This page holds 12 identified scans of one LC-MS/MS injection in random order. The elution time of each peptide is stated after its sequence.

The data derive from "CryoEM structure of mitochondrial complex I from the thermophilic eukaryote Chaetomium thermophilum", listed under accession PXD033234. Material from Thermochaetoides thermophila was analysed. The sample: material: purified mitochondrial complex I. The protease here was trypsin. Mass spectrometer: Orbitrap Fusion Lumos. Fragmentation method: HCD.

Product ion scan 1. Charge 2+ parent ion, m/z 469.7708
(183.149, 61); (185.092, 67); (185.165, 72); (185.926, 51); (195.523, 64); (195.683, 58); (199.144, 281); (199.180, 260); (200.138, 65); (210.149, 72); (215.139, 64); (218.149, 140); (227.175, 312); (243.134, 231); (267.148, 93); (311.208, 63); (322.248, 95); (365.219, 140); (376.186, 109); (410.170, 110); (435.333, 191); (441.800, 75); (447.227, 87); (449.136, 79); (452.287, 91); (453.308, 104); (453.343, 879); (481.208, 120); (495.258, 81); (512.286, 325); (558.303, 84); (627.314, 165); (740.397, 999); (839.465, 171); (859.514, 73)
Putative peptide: VVLDFFAK, probability 99%
Ions assigned:
y6 740.397
y4 512.286
b2 199.144
y7 839.465
y5 627.314
y3 365.219
y2 218.149
DFFA internal 481.208
DFF internal 410.170
LDF internal 376.186
y4-NH3 495.258
y2-H2O 200.138
Recorded at 44.8 min

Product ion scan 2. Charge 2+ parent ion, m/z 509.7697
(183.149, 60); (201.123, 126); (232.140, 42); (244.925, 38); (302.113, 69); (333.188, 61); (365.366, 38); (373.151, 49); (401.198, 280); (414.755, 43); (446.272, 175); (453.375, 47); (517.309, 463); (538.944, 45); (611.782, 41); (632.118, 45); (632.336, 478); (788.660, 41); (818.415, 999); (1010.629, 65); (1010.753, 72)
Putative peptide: SIWDALTGR, probability 99%
Ions assigned:
y7 818.415
y6 632.336
y5 517.309
y7-NH3++ 401.198
y4 446.272
b2 201.123
WD internal 302.113
y3 333.188
WDA internal 373.151
y2 232.140
Recorded at 47.2 min

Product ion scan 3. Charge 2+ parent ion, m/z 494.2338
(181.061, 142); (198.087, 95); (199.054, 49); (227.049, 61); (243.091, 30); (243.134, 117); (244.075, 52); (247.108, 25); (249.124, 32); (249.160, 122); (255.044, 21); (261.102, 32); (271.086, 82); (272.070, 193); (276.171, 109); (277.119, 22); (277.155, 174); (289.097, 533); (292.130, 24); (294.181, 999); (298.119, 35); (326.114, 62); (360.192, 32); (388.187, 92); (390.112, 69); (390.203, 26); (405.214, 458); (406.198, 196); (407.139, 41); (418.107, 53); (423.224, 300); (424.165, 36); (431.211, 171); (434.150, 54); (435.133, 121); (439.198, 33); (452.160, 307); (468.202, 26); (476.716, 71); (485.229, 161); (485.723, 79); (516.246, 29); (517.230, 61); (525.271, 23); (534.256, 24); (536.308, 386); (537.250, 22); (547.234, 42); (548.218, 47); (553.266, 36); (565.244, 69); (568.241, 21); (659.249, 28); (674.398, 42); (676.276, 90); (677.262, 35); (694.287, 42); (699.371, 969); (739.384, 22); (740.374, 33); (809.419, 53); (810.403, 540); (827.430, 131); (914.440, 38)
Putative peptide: C[Carbamidomethyl]QYLEFK, probability 99%
Ions assigned:
y2 294.181
y5 699.371
y6-NH3 810.403
b2 289.097
y3-H2O 405.214
y4 536.308
b3 452.160
y3 423.224
y3-NH3 406.198
b2-NH3 272.070
y2-NH3 277.155
prec-H2O++ 485.229
y6 827.430
b3-NH3 435.133
LE internal 243.134
y2-H2O 276.171
b5-H2O 676.276
b2-H2O 271.086
prec-NH3++ 485.723
b4 565.244
b3-H2O 434.150
y6-H2O 809.419
b4-NH3 548.218
b5 694.287
b4-H2O 547.234
a3 424.165
YLEF internal 553.266
b5-NH3 677.262
a2 261.102
EF-CO internal 249.124
LEF internal 390.203
QY internal 292.130
QYLE internal 534.256
EF internal 277.119
a4 537.250
Recorded at 33.6 min

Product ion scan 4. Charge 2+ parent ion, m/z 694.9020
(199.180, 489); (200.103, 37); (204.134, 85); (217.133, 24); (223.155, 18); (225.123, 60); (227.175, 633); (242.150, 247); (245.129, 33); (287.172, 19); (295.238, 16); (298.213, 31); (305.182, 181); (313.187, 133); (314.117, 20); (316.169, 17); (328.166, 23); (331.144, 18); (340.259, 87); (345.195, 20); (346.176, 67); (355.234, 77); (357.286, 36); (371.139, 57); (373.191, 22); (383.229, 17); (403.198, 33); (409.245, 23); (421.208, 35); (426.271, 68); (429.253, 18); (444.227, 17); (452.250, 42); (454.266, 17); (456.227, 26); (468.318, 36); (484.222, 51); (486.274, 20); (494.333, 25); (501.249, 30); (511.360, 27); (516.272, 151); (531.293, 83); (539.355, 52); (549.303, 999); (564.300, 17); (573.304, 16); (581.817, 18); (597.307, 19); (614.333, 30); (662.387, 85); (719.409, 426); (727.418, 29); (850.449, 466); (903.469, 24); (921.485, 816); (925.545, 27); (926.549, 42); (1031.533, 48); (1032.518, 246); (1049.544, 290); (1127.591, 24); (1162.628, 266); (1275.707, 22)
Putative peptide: LLLQAMGLPFTGK, probability 99%
Ions assigned:
y5 549.303
y9 921.485
b2 227.175
a2 199.180
y8 850.449
y7 719.409
y10 1049.544
y11 1162.628
LQ internal 242.150
y10-NH3 1032.518
y3 305.182
y10-H2O++ 516.272
LQA internal 313.187
b3 340.259
y2 204.134
y6 662.387
y5-H2O 531.293
LLQ internal 355.234
LLQA internal 426.271
PFT internal 346.176
b5 539.355
y10-H2O 1031.533
y4 452.250
QA internal 200.103
b4 468.318
PF internal 245.129
PFTG internal 403.198
b7 727.418
a5 511.360
y9-H2O 903.469
PF-CO internal 217.133
PFT-H2O internal 328.166
AMGL internal 373.191
y12 1275.707
y3-H2O 287.172
QAM internal 331.144
y11++ 581.817
LQAM internal 444.227
y11-NH3++ 573.304
Recorded at 49.9 min

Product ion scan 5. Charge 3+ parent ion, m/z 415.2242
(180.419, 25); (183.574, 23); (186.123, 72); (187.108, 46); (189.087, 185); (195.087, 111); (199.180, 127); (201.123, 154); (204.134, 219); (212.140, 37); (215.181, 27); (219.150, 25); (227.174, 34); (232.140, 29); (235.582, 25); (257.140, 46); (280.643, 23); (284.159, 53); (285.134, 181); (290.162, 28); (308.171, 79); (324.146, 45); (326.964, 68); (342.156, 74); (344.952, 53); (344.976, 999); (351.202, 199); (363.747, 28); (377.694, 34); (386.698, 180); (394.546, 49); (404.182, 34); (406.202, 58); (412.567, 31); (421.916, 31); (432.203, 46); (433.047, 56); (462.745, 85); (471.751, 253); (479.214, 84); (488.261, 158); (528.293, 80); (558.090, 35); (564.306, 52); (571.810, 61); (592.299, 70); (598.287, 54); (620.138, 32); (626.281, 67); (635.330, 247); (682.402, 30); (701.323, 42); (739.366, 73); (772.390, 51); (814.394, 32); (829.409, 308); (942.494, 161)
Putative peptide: TSILGHFHFGK, probability 99%
Ions assigned:
y7 829.409
y8++ 471.751
y5 635.330
y2 204.134
y3 351.202
b2 189.087
y6++ 386.698
y8 942.494
y4 488.261
GHFH internal 479.214
y9++ 528.293
LGH internal 308.171
GHF internal 342.156
y2-H2O 186.123
y10++ 571.810
b3-H2O 284.159
y6 772.390
y2-NH3 187.108
FHF internal 432.203
Recorded at 35.4 min

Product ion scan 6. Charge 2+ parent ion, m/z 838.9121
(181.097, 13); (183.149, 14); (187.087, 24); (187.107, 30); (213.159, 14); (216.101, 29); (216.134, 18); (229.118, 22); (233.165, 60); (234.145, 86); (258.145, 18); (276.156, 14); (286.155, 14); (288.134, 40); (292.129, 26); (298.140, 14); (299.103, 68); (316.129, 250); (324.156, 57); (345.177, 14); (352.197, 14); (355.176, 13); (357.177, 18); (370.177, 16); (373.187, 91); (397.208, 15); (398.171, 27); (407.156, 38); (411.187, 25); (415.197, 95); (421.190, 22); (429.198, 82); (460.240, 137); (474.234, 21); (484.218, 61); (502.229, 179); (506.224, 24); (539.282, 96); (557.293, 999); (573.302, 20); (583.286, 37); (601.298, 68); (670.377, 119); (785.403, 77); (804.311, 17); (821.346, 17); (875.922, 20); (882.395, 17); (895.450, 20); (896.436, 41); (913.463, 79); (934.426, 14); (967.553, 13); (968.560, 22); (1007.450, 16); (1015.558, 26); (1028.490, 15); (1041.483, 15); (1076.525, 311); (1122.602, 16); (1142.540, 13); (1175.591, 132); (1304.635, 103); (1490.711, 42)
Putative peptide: SVWEVYQDLPPESK, probability 99%
Ions assigned:
y5 557.293
y9 1076.525
WE internal 316.129
b4 502.229
y4 460.240
y10 1175.591
y6 670.377
y11 1304.635
y5-H2O 539.282
VWE internal 415.197
b3 373.187
y2 234.145
y8 913.463
y7 785.403
b5 601.298
b4-H2O 484.218
PPE internal 324.156
y12 1490.711
y8-NH3 896.436
WE-CO internal 288.134
YQD internal 407.156
b5-H2O 583.286
b2 187.107
YQ internal 292.129
PPES internal 411.187
VYQD internal 506.224
EV internal 229.118
a4 474.234
a5 573.302
y8-H2O 895.450
QDL internal 357.177
y2-H2O 216.134
b8 1007.450
VW internal 286.155
y3-H2O 345.177
b3-H2O 355.176
Recorded at 41.8 min

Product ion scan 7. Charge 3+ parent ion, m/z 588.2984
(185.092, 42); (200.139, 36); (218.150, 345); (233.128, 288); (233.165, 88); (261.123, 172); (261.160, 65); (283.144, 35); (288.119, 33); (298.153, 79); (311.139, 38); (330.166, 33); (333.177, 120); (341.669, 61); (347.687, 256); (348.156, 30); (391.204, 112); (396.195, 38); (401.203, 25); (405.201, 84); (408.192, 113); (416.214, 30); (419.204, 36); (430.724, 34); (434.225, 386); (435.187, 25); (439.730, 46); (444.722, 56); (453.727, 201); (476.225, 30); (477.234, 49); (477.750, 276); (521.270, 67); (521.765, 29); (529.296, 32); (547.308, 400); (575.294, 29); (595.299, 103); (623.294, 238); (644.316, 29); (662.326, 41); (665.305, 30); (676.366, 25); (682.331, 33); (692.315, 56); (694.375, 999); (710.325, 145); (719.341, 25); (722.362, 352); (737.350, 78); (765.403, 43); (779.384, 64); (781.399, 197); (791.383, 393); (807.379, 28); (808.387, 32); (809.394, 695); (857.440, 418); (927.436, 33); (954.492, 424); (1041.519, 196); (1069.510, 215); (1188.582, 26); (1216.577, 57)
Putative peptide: FDRGFVSPYFITDAK, probability 99%
Ions assigned:
y6 694.375
b7 809.394
y8 954.492
y7 857.440
y5 547.308
b7-H2O 791.383
y4 434.225
b6 722.362
y2 218.150
PY-CO internal 233.128
y8++ 477.750
b5 623.294
b9 1069.510
b8++ 453.727
a7 781.399
y9 1041.519
PY internal 261.123
y3 333.177
PYF internal 408.192
a5 595.299
FI-CO internal 233.165
b7++ 405.201
PYFITD internal 737.350
y9++ 521.270
FI internal 261.160
b10 1216.577
b8-H2O++ 444.722
FITD internal 477.234
SP internal 185.092
b7-H2O++ 396.195
YF internal 311.139
y2-H2O 200.139
b3 419.204
YF-CO internal 283.144
ITD internal 330.166
TDA internal 288.119
y5-H2O 529.296
SPY internal 348.156
b4 476.225
y4-H2O 416.214
a10 1188.582
y6-H2O 676.366
ITDA internal 401.203
Recorded at 41.5 min

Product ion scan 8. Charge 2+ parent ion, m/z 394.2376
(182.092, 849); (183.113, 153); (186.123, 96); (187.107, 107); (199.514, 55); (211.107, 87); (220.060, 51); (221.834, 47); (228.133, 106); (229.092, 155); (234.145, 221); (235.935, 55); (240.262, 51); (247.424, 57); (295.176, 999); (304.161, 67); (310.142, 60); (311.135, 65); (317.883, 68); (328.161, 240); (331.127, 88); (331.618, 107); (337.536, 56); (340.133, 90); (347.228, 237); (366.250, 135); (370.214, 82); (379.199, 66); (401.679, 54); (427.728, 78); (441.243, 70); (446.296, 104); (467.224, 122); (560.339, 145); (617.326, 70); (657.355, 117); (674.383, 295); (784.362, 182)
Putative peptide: LNNVLSK, probability 99%
Ions assigned:
y6 674.383
NNV internal 328.161
y3 347.228
y2 234.145
y5 560.339
y6-NH3 657.355
b2 228.133
y4 446.296
b2-NH3 211.107
b4 441.243
Recorded at 26.0 min

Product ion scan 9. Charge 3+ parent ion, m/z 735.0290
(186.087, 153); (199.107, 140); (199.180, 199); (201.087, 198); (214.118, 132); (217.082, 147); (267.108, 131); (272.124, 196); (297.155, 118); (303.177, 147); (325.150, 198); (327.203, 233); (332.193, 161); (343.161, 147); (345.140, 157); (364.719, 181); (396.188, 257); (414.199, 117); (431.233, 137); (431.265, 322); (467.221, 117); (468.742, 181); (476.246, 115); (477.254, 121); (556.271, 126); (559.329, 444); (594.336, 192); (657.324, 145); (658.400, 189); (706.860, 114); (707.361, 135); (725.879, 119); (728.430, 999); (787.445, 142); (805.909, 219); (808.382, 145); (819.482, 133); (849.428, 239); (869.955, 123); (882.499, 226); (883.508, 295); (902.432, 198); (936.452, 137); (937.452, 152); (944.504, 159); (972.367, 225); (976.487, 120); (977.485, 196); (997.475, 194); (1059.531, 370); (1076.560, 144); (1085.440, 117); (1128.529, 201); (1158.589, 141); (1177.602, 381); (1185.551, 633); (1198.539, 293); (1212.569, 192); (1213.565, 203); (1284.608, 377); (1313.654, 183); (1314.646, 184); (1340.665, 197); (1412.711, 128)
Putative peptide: EAAAAAATTESAVDSEPTVVQGK, probability 99%
Ions assigned:
y7 728.430
y10 1059.531
y4 431.265
b5-H2O 396.188
VVQ internal 327.203
b2 201.087
b4-H2O 325.150
b3 272.124
y7++ 364.719
y3 332.193
y9 944.504
b4 343.161
b8 657.324
y11 1158.589
AAA internal 214.118
b7 556.271
b5 414.199
b6-H2O 467.221
Looks chimeric with: KLLEEHADQFDPTKVGPEGGEEVQGAR, 4+, precursor 734.86. Ions: y3 303.177, y4 431.233, y9 902.432, y11 1128.529, y12 1185.551, y14 1412.711
Recorded at 32.1 min

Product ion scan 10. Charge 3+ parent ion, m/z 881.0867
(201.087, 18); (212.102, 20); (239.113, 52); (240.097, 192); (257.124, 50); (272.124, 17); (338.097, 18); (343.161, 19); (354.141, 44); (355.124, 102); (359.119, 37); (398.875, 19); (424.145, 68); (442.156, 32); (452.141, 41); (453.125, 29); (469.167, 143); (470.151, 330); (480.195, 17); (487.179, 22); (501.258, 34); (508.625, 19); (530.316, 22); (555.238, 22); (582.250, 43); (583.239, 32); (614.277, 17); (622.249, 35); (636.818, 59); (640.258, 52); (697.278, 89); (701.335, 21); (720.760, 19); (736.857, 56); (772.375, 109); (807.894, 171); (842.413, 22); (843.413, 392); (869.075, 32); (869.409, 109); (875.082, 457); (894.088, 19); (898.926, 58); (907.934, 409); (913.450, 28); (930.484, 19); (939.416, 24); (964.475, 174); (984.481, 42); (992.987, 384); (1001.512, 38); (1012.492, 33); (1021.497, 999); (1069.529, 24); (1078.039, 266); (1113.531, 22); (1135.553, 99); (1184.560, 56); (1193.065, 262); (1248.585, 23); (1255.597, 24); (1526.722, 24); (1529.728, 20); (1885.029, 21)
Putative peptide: QQDDLGGLEAAAAEAAEAAAEEARQR, probability 99%
Ions assigned:
y21++ 1021.497
prec-H2O+++ 875.082
y18++ 907.934
y17++ 843.413
y20++ 992.987
b4-NH3 470.151
y22++ 1078.039
y24++ 1193.065
b2-NH3 240.097
y19++ 964.475
y16++ 807.894
b4-H2O 469.167
y15++ 772.375
b3-NH3 355.124
y23++ 1135.553
b7-NH3 697.278
y12++ 636.818
y18-H2O++ 898.926
y11-NH3 1184.560
y14++ 736.857
b6-NH3 640.258
b2-H2O 239.113
b2 257.124
b3-H2O 354.141
b5-H2O 582.250
y9-NH3 984.481
y9 1001.512
QDD internal 359.119
y9++ 501.258
y21-H2O++ 1012.492
b5-NH3 583.239
y8-NH3 913.450
y22-NH3++ 1069.529
y12-NH3 1255.597
y15-NH3 1526.722
y25-NH3++ 1248.585
y10-NH3 1113.531
y4 530.316
b4 487.179
y7-NH3 842.413
y13++ 701.335
DLGG internal 343.161
EA internal 201.087
EAA internal 272.124
Recorded at 48.9 min

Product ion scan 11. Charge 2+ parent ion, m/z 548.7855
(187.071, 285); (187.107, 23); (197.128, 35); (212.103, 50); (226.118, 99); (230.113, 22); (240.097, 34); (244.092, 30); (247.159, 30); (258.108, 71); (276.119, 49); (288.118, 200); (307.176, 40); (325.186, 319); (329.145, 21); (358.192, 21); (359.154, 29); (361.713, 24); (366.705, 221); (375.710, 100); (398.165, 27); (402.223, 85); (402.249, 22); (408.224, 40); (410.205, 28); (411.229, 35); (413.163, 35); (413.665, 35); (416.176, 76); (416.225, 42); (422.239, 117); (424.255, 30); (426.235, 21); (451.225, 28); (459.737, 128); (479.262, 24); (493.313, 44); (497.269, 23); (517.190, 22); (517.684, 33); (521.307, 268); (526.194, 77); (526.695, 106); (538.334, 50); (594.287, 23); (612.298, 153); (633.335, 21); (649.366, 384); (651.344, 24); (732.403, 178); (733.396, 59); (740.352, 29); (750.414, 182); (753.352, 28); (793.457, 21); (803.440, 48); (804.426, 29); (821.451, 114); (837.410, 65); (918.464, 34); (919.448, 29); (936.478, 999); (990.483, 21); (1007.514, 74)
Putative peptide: VPQPVQTADAA, probability 85% / PVQPVQTADAA, probability 10%
The order of two neighbouring residues is in doubt.
Ions assigned (best match):
b9 936.478
b6 649.366
b3 325.186
AD internal 187.071
b5 521.307
TAD internal 288.118
b7 750.414
b7-H2O 732.403
PVQTAD internal 612.298
b4 422.239
b8 821.451
PQ internal 226.118
QTAD internal 416.176
b10 1007.514
y3-H2O 258.108
QT-H2O internal 212.103
y3 276.119
b8-H2O 803.440
a5 493.313
b3-H2O 307.176
b2 197.128
b9-H2O 918.464
TADA internal 359.154
b9-NH3 919.448
b8-NH3 804.426
PQPVQT internal 651.344
PVQTA internal 497.269
QT internal 230.113
PVQT internal 426.235
a8 793.457
y4-H2O 329.145
b10-NH3 990.483
Recorded at 30.0 min

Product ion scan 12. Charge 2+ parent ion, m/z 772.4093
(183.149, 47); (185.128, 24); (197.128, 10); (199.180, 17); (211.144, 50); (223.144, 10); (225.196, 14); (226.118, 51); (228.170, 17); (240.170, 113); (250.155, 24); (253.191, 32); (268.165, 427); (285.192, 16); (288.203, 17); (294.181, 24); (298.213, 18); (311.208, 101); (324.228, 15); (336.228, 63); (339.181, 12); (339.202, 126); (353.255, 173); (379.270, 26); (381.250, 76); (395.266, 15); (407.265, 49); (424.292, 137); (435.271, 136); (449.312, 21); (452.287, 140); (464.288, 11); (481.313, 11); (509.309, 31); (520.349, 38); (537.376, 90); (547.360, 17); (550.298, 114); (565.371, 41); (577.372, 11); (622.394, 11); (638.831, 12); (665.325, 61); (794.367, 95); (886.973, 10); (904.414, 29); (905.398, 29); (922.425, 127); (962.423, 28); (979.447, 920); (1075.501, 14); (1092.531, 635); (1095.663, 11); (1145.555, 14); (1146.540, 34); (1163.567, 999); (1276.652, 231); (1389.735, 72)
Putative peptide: GPLIALGQEDDFIR, probability 99%
Ions assigned:
y10 1163.567
y8 979.447
y9 1092.531
b3 268.165
y11 1276.652
a4 353.255
b5 452.287
a5 424.292
y3 435.271
y7 922.425
y4 550.298
a3 240.170
y6 794.367
a6 537.376
b4 381.250
y12 1389.735
y5 665.325
PL internal 211.144
PL-CO internal 183.149
b6 565.371
y10-NH3 1146.540
y7-NH3 905.398
y7-H2O 904.414
y8-NH3 962.423
b3-H2O 250.155
IA internal 185.128
LIA internal 298.213
b6-H2O 547.360
y2 288.203
PLIA internal 395.266
PLI internal 324.228
y9-NH3 1075.501
y10-H2O 1145.555
y11++ 638.831
b7 622.394
Recorded at 45.4 min